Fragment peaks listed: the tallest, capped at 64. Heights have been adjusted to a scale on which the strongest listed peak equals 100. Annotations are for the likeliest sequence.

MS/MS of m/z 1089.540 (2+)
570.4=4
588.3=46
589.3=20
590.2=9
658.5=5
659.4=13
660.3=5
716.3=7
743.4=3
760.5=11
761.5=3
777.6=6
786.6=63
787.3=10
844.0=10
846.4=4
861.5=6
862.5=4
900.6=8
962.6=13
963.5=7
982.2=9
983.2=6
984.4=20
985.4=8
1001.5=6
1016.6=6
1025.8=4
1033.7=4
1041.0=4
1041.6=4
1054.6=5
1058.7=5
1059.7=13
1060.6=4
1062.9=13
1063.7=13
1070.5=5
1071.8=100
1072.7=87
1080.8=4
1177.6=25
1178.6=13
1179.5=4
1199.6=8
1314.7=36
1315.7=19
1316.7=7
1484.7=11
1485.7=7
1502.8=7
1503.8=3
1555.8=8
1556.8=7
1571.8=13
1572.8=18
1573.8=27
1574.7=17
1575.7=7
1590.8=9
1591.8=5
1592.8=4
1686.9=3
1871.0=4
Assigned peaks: 588.3 y6, 659.4 y7 +A, 760.5 y8 +T, 861.5 y9 +T, 962.6 y10 +T, 1033.7 y11 +A, 1177.6 y13 +SG, 1314.7 y14 +H, 1484.7 y16 +GI, 1571.8 y17 +S, 786.6 y17^2, 1686.9 y18 +D, 844.0 y18^2, 900.6 y19^2 +L, 982.2 y20^2 +Y, 1001.5 b9, 1590.8 b16, 570.4 y6-H2O, 743.4 y8-NH3, 846.4 b8-H2O, 984.4 b9-NH3, 1070.5 b10-H2O, 1199.6 b12-NH3, 1502.8 b15-NH3, 1572.8 b16-H2O, 1573.8 b16-NH3, 1871.0 b19-NH3, 1080.8 precursor-H2O^2, 660.3 y7 isotope, 761.5 y8 isotope, 963.5 y10 isotope, 985.4 b9-NH3 isotope, 1178.6 y13 isotope, 1315.7 y14 isotope, 1485.7 y16 isotope, 1503.8 b15-NH3 isotope, 1574.7 b16-NH3 isotope, 1591.8 b16 isotope
Putative peptide: QSYLDSGIHSGATTTAPSLSGK
Match probability: 0.99
Modifications: none
Formula: C92H148N26O35
Calculated monoisotopic mass: 2177.0600 Da
Matched intensity: 57%
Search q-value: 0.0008
Taxon: Homo sapiens
Measured neutral mass: 2177.065 Da
Peptide ends: one end was not made by the enzyme
Residues the ladder does not order: Q1-S2, G7-I8, S10-G11, P17-K22

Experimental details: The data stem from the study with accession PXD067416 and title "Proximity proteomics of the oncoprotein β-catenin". Organism of origin: Homo sapiens. Sample details: strain: HEK293T; material: cells, streptavidin pull-down of biotinylated proteins; genotype: BioID-CTNNB1 fusion, transient; treatment: biotin; dose: 50 µM biotin; time: 18 h biotin labelling; medium: DMEM with 10% fetal bovine serum. Protein digestion was performed with trypsin. Measured on LTQ Orbitrap Velos (CID). MS2 resolution: low (0.5 m/z tolerance).